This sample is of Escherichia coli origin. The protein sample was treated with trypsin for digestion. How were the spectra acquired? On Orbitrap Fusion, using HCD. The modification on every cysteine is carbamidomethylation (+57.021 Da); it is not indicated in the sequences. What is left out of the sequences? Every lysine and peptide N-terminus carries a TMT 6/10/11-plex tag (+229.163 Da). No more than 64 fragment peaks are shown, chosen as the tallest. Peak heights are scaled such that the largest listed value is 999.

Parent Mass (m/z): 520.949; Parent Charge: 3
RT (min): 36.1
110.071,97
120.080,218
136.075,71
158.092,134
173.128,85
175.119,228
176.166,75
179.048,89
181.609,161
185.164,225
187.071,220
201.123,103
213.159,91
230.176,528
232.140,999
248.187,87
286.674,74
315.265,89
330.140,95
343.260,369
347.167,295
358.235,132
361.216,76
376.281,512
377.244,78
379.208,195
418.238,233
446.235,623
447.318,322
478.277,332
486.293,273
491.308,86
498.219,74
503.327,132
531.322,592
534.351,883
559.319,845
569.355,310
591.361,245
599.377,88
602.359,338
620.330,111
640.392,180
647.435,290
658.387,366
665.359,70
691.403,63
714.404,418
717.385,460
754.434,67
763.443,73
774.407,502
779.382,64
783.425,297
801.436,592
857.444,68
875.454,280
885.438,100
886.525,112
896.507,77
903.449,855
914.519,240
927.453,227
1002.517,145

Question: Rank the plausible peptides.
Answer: MGLADGEVLVDGR (prob. 99%)

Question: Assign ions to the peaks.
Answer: 158.092: y_1-NH3, 175.119: y_1, 185.164: int(VL-CO), 187.071: int(AD), 213.159: int(VL), 232.140: y_2, 330.140: y_3-NH3, 347.167: y_3, 361.216: b_1, 418.238: b_2, 446.235: y_4, 503.327: a_3, 531.322: b_3, 559.319: y_5, 602.359: b_4, 658.387: y_6, 717.385: b_5, 774.407: b_6, 875.454: a_7, 885.438: b_7-H2O, 903.449: b_7, 1002.517: b_8

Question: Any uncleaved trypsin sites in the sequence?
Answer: Count: 0.

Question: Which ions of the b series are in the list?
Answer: b1, b2, b3, b4, b5, b6, b7 and b8.

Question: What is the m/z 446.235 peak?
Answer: m/z 446.235 is due to y_4, that is, the last 4 residues (VDGR), charge 1+.

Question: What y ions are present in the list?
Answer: y1, y2, y3, y4, y5 and y6.